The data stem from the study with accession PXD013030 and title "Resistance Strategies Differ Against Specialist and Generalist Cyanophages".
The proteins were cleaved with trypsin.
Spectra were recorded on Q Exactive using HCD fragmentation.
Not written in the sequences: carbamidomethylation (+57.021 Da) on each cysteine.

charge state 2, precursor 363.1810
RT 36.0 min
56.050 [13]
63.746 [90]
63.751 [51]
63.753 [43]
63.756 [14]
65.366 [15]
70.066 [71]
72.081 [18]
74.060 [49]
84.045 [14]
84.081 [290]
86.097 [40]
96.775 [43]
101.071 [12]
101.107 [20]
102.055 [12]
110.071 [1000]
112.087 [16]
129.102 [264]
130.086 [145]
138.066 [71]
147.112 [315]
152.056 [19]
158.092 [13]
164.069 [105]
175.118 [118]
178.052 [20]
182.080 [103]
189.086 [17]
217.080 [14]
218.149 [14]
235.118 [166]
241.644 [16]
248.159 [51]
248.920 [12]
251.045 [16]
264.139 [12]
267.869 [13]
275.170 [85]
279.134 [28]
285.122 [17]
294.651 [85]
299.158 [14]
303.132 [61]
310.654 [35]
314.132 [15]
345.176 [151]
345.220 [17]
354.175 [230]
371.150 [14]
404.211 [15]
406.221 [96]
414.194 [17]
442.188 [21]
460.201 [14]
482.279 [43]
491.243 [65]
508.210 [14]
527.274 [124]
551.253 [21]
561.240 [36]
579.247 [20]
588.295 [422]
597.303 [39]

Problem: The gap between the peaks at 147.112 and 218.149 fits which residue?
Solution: Difference 71.037, in line with alanine (A) (residue mass 71.037).

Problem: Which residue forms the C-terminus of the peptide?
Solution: Lysine [K].

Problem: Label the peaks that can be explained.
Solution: 147.11 is y1, 218.15 is y2, 275.17 is y3, 404.21 is y4, 491.24 is y5, 588.30 is y6, 294.65 is y6²⁺, 235.12 is b2, 508.21 is b5, 579.25 is b6, 129.10 is y1-H2O, 130.09 is y1-NH3, 561.24 is b6-H2O, 551.25 is a6, 354.18 is prec-H2O²⁺, 189.09 is SE-CO internal, 217.08 is SE internal, 314.13 is PSE internal, 442.19 is PSEGA internal, 70.07 is immonium P, 84.05 is immonium E-H2O, 84.08 is immonium K-NH3, 101.11 is immonium K, 102.06 is immonium E, 110.07 is immonium H

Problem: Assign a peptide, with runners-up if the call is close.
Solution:
1. HPSEGAK	secure

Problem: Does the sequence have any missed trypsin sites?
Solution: Missed sites: 0.

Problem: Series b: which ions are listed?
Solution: b2, b5 and b6.

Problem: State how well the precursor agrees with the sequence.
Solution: Calculated m/z 363.1825 implies an error of -4.1 ppm.

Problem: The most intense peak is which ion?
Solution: The annotation at m/z 110.071 is immonium H, which stands for the immonium ion of histidine.